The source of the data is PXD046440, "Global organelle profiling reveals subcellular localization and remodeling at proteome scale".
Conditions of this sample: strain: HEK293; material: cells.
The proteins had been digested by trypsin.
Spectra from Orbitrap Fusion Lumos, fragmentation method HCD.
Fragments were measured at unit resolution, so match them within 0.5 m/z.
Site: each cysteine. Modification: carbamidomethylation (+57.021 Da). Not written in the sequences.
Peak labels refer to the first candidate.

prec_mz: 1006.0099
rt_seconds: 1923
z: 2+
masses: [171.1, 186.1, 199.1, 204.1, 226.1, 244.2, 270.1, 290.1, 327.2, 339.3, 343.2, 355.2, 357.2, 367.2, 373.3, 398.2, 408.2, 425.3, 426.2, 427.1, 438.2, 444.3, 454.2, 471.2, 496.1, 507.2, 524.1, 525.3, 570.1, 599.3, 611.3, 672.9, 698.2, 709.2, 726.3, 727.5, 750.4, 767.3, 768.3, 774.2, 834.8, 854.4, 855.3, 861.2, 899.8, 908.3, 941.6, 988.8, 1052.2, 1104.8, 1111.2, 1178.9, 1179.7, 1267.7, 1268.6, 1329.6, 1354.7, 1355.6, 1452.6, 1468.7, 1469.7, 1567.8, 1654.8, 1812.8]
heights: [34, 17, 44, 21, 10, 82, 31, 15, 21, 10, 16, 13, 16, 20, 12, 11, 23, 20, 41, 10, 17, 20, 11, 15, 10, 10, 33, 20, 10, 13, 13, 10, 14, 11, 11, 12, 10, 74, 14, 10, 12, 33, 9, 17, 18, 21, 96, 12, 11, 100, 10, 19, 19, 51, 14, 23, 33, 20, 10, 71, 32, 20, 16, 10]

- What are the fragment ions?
  * 171.1 = a(2)
* 199.1 = b(2)
* 226.1 = y(2)-H2O
* 244.2 = y(2)
* 270.1 = b(3)
* 339.3 = b(4)-H2O
* 343.2 = y(3)
* 357.2 = b(4)
* 426.2 = b(5)-H2O
* 427.1 = b(5)-H2O+i
* 444.3 = b(5)
* 454.2 = y(4)-NH3
* 471.2 = y(4)
* 599.3 = y(5)
* 726.3 = b(8)-H2O
* 727.5 = b(8)-NH3
* 750.4 = y(7)-NH3
* 767.3 = y(7)
* 768.3 = y(7)+i
* 854.4 = y(8)
* 855.3 = y(8)+i
* 941.6 = y(9)
* 1104.8 = y(10)
* 1267.7 = y(11)
* 1268.6 = y(11)+i
* 1354.7 = y(12)
* 1355.6 = y(12)+i
* 1468.7 = y(13)
* 1469.7 = y(13)+i
* 1567.8 = y(14)
* 1654.8 = y(15)
* 1812.8 = y(17)

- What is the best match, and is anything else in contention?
  VVASSVNSYYSSPAQQVPK - 0.99

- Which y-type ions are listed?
  y2, y3, y4, y5, y7, y8, y9, y10, y11, y12, y13, y14, y15 and y17.

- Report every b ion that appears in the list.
  b2, b3, b4 and b5.